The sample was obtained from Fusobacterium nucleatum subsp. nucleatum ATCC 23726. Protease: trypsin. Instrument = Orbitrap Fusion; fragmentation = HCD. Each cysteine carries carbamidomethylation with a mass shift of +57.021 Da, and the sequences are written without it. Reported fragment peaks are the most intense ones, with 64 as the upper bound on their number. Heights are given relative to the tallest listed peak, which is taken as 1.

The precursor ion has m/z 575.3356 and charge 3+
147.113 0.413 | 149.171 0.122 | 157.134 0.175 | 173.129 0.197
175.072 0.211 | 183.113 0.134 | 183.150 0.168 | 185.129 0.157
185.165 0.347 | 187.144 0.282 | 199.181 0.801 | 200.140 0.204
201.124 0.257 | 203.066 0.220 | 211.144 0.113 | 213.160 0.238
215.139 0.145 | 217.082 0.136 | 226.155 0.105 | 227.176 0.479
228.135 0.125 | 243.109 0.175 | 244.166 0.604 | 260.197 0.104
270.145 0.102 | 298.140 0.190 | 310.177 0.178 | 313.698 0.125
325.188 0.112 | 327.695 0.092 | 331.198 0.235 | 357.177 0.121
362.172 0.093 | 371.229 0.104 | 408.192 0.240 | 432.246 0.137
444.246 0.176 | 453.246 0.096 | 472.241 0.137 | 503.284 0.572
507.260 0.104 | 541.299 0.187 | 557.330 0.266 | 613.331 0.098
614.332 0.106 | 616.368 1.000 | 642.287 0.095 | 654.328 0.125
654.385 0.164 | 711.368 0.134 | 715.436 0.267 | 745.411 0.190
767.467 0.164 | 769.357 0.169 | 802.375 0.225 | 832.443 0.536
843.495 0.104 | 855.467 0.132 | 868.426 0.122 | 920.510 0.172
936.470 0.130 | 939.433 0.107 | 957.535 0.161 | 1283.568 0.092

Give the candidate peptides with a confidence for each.
IKSDLPINQVIATSPK
Confidence: 99%

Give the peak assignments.
147.113 y1, 226.155 y2-H2O, 244.166 y2, 325.188 internal PIN, 327.695 b6(2+), 331.198 y3, 357.177 internal ATSP, 432.246 y4, 444.246 b4, 453.246 internal PINQ, 503.284 y5, 557.330 b5, 616.368 y6, 654.385 b6, 715.436 y7, 767.467 b7, 843.495 y8, 957.535 y9